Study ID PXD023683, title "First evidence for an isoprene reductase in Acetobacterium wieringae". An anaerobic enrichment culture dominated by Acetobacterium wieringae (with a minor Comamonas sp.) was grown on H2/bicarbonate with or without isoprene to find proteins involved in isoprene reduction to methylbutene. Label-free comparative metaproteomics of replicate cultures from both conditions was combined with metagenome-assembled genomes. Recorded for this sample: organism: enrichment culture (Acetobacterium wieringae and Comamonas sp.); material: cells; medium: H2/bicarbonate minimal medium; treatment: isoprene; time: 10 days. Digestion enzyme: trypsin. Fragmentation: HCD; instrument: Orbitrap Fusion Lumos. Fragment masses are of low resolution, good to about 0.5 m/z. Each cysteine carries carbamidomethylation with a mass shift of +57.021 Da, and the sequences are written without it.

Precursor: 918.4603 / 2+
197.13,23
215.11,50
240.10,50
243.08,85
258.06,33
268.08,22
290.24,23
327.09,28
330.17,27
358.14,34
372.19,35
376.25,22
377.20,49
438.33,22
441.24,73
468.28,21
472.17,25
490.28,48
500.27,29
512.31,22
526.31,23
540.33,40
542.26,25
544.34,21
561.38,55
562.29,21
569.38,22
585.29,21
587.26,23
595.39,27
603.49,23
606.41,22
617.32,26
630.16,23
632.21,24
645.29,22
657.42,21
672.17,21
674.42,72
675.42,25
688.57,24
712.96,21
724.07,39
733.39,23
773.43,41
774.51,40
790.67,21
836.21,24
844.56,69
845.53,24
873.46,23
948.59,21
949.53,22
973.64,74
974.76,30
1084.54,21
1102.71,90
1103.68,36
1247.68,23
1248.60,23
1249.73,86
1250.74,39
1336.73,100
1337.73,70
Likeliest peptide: LEEQSFEEAVLALTEK
P(correct): 0.90
Calculated mass: 1834.9200 Da | Precursor mass error: -7.6 ppm | Intensity explained: 55% | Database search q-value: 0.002
Assignments: 1336.73: y12 | 1102.71: y10 | 1249.73: y11 | 243.08: b2 | 973.64: y9 | 674.42: y6 | 1337.73: y12 13C | 844.56: y8 | 561.38: y5 | 215.11: a2 | 377.20: y3 | 490.28: y4 | 773.43: y7 | 1250.74: y11 13C | 1103.68: y10 13C | 372.19: b3 | 974.76: y9 13C | 500.27: b4 | 675.42: y6 13C | 845.53: y8 13C | 587.26: b5 | 1247.68: a11 | 569.38: b5-18 | 657.42: y6-17 | 544.34: y5-17 | 562.29: y5 13C